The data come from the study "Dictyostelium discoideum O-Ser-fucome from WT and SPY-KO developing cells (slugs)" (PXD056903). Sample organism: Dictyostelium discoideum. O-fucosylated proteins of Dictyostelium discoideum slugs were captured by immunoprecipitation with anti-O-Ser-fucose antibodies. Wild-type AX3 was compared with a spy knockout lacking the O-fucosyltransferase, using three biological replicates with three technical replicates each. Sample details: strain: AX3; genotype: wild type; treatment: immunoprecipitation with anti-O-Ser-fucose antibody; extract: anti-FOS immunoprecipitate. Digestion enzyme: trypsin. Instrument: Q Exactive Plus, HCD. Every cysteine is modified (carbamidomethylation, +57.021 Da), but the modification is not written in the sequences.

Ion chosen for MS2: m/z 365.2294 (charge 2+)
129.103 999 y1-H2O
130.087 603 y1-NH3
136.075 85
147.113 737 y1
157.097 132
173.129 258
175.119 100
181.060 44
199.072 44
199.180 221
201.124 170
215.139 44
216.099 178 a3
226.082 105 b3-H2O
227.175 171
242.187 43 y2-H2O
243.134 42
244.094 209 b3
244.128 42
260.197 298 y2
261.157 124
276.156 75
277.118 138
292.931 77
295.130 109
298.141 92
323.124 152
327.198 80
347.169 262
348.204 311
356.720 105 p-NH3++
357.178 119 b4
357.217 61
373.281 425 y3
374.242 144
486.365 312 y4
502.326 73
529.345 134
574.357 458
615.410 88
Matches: {"AGDIIIK": "very likely"}
Matched intensity: 53%
Cleavages seen: 4 of 6
Protein: cAMP-dependent protein kinase regulatory subunit (pkaR, P05987)